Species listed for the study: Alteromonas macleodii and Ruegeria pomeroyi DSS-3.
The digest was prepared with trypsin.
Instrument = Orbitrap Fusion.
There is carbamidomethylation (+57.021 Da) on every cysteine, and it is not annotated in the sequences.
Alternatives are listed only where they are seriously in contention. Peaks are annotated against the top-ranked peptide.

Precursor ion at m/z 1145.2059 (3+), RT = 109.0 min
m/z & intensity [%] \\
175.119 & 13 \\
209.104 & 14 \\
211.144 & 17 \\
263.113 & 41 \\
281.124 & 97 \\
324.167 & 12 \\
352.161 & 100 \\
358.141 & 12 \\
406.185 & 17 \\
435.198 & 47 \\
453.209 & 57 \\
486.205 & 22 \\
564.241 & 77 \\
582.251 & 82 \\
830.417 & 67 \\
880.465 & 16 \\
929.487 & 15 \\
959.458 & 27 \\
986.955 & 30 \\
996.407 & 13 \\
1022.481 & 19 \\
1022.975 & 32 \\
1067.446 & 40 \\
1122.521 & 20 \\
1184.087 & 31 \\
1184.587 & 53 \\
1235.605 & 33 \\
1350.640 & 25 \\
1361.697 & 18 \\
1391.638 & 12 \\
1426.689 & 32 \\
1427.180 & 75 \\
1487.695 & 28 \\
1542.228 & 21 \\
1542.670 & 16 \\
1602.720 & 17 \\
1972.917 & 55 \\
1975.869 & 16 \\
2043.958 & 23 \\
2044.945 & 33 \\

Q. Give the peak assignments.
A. 175.119 [y1], 209.104 [HA internal], 211.144 [PL internal], 263.113 [b2-H2O], 281.124 [b2], 324.167 [a3], 352.161 [b3], 358.141 [EPM internal], 406.185 [y3], 435.198 [b4-H2O], 453.209 [b4], 486.205 [PMEGA internal], 564.241 [b5-H2O], 582.251 [b5], 830.417 [y7], 959.458 [y8], 986.955 [y17^2], 996.407 [b9], 1022.481 [y18^2], 1022.975 [y18^2 M+1], 1067.446 [b10], 1122.521 [y9], 1184.087 [y21^2], 1184.587 [y21^2 M+1], 1235.605 [y10], 1350.640 [y11], 1426.689 [y26^2], 1427.180 [y26^2 M+1], 1487.695 [y12], 1602.720 [y13], 1972.917 [y17], 2043.958 [y18], 2044.945 [y18 M+1]

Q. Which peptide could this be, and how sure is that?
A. [+42.0106]-THATEPMEGAPLIAPSSVDHDLYEPVVEACR 99%

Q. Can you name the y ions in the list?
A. y1, y3, y7, y8, y9, y10, y11, y12, y13, y17, y18, y21 and y26.

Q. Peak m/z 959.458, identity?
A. The peak at m/z 959.458 is the ion y8, which here means the last 8 residues (EPVVEACR), charge 1+.

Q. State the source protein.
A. MIP18 family-like domain-containing protein (SPO2619, Q5LQ77, Ruegeria pomeroyi), residues 2 to 32.